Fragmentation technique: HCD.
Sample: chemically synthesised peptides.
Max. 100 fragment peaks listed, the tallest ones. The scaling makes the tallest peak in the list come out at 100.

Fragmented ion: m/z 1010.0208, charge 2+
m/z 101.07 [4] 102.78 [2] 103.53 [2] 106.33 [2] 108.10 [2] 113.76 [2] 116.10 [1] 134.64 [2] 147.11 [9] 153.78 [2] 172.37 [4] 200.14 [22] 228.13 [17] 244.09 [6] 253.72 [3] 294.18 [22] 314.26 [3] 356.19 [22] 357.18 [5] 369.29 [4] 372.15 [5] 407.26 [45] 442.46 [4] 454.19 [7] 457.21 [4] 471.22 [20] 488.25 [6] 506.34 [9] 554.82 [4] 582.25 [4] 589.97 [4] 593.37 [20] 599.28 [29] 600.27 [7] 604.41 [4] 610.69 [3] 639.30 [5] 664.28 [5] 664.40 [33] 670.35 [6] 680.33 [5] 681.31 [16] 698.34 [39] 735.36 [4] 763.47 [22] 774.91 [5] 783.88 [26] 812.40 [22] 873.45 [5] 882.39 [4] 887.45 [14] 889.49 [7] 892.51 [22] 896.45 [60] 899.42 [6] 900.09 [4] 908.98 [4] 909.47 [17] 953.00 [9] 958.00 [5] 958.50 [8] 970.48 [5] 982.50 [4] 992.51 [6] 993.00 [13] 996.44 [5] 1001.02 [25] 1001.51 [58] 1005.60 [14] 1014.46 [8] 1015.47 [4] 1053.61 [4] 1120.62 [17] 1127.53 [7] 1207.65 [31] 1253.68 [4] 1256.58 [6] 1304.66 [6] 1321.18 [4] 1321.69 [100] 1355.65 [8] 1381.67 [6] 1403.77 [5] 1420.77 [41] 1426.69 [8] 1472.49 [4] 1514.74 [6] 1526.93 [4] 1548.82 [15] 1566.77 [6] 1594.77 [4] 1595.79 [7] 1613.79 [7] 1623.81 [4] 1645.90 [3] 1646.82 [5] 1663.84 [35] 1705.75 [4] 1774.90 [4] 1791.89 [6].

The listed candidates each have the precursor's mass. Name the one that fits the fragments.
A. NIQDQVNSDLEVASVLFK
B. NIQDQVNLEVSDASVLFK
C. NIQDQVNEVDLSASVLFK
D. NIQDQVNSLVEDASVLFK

Answer A: NIQDQVNSDLEVASVLFK.

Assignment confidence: 99%
Assignments: 101.07 is Q immonium; 147.11 is y1; 200.14 is a2; 228.13 is b2; 244.09 is int. QD; 294.18 is y2; 356.19 is b3; 372.15 is int. QDQ; 407.26 is y3; 454.19 is b4-NH3; 457.21 is int. DQVN; 471.22 is b4; 506.34 is y4; 582.25 is b5-NH3; 593.37 is y5; 599.28 is b5; 664.40 is y6; 670.35 is a6; 680.33 is b6-H2O; 681.31 is b6-NH3; 698.34 is b6; 763.47 is y7; 774.91 is y14++; 812.40 is b7; 882.39 is b8-NH3; 887.45 is y16-H2O++; 892.51 is y8; 896.45 is y16++; 899.42 is b8; 953.00 is y17++; 996.44 is b9-H2O; 1001.02 is prec-H2O++; 1001.51 is prec-NH3++; 1005.60 is y9; 1014.46 is b9; 1120.62 is y10; 1127.53 is b10; 1207.65 is y11; 1256.58 is b11; 1304.66 is y12-NH3; 1321.69 is y12; 1355.65 is b12; 1420.77 is y13; 1426.69 is b13; 1548.82 is y14; 1594.77 is b15-H2O; 1646.82 is y15-NH3; 1663.84 is y15; 1774.90 is y16-NH3; 1791.89 is y16